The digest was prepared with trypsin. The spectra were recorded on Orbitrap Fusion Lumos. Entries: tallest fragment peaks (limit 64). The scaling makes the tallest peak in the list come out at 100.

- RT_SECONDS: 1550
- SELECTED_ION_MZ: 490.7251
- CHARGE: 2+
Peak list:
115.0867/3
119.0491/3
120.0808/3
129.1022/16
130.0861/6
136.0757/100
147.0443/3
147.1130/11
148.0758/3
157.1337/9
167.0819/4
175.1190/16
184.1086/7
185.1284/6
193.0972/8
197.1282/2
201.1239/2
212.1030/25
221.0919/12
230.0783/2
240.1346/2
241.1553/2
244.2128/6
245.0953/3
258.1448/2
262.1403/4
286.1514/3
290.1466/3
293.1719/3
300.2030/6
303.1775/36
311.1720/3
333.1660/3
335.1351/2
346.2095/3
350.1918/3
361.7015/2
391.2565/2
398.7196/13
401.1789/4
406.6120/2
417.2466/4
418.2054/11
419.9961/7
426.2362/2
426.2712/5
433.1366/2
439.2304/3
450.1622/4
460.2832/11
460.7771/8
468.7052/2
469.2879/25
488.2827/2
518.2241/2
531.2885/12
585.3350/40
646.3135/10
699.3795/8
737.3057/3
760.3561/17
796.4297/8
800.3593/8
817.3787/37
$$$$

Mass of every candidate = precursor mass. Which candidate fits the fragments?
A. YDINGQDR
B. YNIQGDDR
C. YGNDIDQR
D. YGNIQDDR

The answer is YGNDIDQR, option C.

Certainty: near certain, 99%
Peaks accounted for:
mz,ion
136.0757,Y immonium
817.3787,y7
303.1775,y2
760.3561,y6
175.1190,y1
221.0919,b2
531.2885,y4
418.2054,y3
646.3135,y5
193.0972,a2
800.3593,y7-NH3
401.1789,y3-NH3
450.1622,b4
286.1514,y2-NH3
433.1366,b4-NH3
335.1351,b3
230.0783,int(ND)
Likely also present: IAPNPAAAQK, 2+, precursor 490.78. Ions: y1 147.1130, b2 185.1284, y3 346.2095, y4 417.2466, y5 488.2827, y6 585.3350, y7 699.3795, y8 796.4297